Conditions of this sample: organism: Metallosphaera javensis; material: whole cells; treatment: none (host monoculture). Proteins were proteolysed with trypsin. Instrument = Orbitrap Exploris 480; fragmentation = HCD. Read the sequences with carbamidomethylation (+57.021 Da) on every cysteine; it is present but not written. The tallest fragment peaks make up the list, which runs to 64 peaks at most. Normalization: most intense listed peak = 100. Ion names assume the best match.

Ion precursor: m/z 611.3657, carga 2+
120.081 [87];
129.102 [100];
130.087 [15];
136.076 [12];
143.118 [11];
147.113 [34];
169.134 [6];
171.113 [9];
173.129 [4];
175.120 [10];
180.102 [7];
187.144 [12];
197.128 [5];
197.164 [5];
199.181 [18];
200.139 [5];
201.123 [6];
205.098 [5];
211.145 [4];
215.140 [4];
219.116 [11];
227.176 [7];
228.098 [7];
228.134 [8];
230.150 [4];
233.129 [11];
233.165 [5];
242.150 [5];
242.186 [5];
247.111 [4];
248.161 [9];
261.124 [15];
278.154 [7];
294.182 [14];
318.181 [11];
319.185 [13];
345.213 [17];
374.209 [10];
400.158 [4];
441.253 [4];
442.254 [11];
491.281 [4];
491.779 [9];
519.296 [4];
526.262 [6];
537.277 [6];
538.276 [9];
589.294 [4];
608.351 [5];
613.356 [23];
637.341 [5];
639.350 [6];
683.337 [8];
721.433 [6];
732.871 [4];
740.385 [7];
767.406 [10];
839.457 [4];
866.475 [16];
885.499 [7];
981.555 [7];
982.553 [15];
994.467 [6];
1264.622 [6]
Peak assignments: 147.113 [y1+ +K] | 248.161 [y2+ +T] | 345.213 [y3+ +P] | 442.254 [y7++] | 242.186 [b2+ +KI] | 129.102 [y1-H2O+] | 130.087 [y1-NH3+] | 230.150 [y2-H2O+] | 866.475 [y7-NH3+] | 136.076 [Y immonium]
Sequence: KIPYIYVPTK, probability 99%
Chemical formula: C61H96N12O14
Monoisotopic mass: 1220.7169 Da
Precursor mass error: -0.0 ppm
Backbone bonds with an ion: 5 of 9
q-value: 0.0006
Residues whose order the peaks leave open: K1-I2, Y4-V7